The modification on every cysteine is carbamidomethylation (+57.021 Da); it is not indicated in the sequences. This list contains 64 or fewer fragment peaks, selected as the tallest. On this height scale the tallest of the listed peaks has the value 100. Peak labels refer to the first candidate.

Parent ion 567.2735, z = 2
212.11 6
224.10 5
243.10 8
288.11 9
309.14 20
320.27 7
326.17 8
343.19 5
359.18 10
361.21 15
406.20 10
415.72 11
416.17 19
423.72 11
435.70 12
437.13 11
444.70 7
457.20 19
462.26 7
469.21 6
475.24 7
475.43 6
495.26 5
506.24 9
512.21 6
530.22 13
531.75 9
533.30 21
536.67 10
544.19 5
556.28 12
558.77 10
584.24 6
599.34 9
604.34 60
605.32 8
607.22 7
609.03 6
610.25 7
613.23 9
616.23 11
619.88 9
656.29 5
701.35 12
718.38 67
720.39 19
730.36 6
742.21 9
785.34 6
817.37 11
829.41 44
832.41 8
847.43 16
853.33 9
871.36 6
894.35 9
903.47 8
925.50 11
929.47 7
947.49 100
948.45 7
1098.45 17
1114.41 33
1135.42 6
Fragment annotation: {"947.49": "y9", "718.38": "y7", "604.34": "y6", "829.41": "y8-17", "533.30": "y5", "416.17": "b4", "361.21": "y3", "530.22": "b5", "701.35": "y7-17", "423.72": "y8^2+", "558.77": "precursor-17^2+", "462.26": "y4", "929.47": "y9-18", "512.21": "b5-18", "584.24": "b6-17"}
Putative IDs:
1) DATQNAATDVK 0.99
Mods: none | Chemical formula: C45H76N14O20 | Calculated monoisotopic mass: 1132.5360 Da | Precursor error: -3.2 ppm | Share of listed intensity explained: 46% | Bonds covered: 7 of 10 | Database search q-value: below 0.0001 | Source protein: Late embryogenesis abundant protein (SAMN05444388_101126, A0A1M6RQP1) | Residues: 66-76 | Order taken from the database: D1-A2, D9-K11

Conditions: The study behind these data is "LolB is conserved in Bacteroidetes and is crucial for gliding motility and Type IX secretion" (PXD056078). The sample derives from Flavobacterium johnsoniae. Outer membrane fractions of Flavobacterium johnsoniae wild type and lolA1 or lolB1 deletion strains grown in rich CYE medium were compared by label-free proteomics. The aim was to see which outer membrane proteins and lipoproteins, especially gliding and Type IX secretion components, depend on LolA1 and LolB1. enzyme=trypsin. Mass spectrometer used: timsTOF Pro.